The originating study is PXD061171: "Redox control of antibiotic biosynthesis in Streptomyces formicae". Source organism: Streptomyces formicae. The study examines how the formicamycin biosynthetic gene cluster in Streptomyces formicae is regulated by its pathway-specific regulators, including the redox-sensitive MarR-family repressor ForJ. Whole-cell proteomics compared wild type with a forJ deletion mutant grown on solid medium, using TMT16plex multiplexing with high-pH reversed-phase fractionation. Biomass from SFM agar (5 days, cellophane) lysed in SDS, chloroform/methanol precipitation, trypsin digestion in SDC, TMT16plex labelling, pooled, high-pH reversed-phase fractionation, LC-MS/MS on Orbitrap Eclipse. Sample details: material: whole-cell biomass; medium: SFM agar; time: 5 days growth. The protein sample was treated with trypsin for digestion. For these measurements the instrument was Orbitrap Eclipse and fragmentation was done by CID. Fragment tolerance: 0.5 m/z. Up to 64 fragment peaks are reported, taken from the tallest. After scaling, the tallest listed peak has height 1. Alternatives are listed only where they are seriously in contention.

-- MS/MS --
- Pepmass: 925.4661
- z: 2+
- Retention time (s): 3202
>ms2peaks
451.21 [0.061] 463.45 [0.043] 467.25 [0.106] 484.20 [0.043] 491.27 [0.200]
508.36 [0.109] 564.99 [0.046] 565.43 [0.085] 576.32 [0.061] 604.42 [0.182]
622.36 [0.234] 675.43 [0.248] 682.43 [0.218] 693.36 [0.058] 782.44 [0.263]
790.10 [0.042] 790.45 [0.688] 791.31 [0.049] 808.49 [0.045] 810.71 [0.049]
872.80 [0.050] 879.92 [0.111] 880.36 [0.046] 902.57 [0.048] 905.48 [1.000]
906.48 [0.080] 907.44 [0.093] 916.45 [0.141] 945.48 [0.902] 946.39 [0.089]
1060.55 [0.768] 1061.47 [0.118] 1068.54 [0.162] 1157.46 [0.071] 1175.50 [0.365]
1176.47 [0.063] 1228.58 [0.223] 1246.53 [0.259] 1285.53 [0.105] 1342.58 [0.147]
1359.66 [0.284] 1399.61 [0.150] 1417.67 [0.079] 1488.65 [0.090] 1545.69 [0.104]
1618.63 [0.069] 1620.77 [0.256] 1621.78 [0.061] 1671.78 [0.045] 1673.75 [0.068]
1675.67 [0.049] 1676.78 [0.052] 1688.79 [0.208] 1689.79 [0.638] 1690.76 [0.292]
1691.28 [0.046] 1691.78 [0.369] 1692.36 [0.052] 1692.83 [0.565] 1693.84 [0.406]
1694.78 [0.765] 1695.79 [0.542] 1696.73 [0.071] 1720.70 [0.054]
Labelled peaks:
m/z 905.48: b6
m/z 945.48: y6
m/z 1060.55: y7
m/z 790.45: b5
m/z 1175.50: y8
m/z 1359.66: y10
m/z 782.44: y5
m/z 1246.53: y9
m/z 675.43: b4
m/z 622.36: y4
m/z 1228.58: b8
m/z 491.27: b2
m/z 604.42: b3
m/z 1068.54: b7
m/z 1399.61: b11
m/z 1342.58: b10
m/z 916.45: p-H2O 2+
m/z 1061.47: y7 iso1
m/z 508.36: y2
m/z 1285.53: b9
m/z 1488.65: y11
m/z 946.39: y6 iso1
m/z 565.43: y3
m/z 906.48: b6 iso1
m/z 1157.46: y8-H2O
m/z 1176.47: y8 iso1
m/z 451.21: y1
m/z 576.32: a3
m/z 791.31: b5 iso1
m/z 463.45: a2
Possible identities:
* [+304.2071]-GELADDYC[+57.0215]GGGK[+304.2071] [very strong, 99%]
Elemental formula: C66[13C]14H126N16[15N]4O27S | Calculated mass: 1848.9173 Da | Taxon: Streptomyces formicae | Precursor neutral mass: 1848.918 Da